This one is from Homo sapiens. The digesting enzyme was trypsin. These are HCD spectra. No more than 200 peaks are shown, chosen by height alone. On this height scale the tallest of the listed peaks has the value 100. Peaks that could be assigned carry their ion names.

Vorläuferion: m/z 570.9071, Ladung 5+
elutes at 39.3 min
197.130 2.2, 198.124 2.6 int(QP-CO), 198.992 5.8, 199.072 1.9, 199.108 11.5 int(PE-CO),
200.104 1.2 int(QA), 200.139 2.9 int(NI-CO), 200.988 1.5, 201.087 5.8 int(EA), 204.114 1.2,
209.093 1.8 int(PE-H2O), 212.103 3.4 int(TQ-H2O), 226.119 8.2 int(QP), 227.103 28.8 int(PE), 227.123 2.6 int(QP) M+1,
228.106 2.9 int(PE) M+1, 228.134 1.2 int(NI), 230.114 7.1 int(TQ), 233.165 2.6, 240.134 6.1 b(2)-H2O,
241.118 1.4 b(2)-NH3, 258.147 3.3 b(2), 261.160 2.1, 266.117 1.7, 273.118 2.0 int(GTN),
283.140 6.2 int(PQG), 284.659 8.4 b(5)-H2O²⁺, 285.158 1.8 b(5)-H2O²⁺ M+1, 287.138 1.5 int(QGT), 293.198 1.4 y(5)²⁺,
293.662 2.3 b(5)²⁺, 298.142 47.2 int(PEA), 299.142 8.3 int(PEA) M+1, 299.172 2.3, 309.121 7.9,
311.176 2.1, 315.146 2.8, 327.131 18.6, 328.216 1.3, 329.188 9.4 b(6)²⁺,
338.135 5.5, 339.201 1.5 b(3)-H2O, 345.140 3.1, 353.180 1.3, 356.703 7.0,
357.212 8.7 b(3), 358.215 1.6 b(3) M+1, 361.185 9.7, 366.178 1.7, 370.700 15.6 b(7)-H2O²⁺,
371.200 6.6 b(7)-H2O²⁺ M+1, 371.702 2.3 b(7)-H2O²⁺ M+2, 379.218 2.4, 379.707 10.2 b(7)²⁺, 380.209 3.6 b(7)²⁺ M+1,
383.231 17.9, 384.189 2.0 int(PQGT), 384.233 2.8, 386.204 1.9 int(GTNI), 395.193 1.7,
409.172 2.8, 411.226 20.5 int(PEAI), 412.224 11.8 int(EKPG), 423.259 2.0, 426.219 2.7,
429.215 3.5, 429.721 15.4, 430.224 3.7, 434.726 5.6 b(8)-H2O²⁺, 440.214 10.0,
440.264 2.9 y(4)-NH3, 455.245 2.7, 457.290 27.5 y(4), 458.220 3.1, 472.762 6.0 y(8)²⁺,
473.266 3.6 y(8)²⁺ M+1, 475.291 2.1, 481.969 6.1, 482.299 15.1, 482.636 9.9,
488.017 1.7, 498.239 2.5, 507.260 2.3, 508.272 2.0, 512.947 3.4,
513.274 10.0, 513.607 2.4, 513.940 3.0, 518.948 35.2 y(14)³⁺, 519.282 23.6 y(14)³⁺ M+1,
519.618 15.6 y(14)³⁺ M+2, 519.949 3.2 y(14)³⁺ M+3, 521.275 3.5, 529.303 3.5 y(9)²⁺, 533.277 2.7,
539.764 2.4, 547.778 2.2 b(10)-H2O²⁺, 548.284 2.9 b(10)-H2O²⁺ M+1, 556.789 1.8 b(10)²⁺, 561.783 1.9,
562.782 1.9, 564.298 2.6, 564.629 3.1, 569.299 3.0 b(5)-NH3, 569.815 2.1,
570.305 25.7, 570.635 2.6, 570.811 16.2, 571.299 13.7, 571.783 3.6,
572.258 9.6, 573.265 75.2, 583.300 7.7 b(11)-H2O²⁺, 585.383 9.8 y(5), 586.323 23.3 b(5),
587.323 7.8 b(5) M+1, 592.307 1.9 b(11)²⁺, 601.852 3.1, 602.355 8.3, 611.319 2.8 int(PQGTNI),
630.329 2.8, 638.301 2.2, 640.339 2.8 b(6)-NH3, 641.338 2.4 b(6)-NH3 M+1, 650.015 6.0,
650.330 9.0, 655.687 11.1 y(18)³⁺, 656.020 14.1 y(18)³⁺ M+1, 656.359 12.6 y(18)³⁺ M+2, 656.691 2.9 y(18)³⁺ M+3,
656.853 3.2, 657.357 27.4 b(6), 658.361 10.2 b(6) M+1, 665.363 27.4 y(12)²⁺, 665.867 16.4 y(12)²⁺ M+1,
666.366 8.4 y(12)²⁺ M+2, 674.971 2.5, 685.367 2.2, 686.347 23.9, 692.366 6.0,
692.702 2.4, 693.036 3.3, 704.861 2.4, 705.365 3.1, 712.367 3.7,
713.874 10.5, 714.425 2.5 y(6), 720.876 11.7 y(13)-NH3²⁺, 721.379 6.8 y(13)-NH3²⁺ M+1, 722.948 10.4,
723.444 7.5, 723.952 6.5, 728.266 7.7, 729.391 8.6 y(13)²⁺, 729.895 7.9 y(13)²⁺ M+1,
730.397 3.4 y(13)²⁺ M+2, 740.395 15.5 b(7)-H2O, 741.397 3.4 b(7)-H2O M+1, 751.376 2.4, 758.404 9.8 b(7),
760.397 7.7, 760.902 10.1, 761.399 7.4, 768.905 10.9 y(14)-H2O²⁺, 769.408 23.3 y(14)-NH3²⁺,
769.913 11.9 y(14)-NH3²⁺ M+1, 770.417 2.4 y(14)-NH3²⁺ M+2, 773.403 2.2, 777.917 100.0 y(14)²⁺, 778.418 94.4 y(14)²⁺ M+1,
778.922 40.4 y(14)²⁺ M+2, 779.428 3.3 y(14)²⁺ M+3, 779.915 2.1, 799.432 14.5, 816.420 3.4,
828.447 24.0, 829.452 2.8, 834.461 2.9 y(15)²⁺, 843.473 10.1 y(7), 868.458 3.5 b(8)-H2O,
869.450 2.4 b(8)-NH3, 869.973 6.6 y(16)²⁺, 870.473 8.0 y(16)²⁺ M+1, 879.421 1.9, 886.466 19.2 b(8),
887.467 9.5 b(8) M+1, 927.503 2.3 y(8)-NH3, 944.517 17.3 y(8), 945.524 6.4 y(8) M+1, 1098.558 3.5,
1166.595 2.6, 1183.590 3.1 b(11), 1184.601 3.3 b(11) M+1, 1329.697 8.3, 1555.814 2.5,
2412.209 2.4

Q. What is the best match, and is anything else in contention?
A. {"KEVTQATQPEAIPQGTNITEEKPGRK": "secure, 99%"}

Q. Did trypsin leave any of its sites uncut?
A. 2 skipped, after K1 and R25.

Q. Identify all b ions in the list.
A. b2, b3, b5, b6, b7, b8, b10 and b11.

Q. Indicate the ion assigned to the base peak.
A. m/z 777.917 = y(14)²⁺; the last 14 residues (PQGTNITEEKPGRK), charge 2+.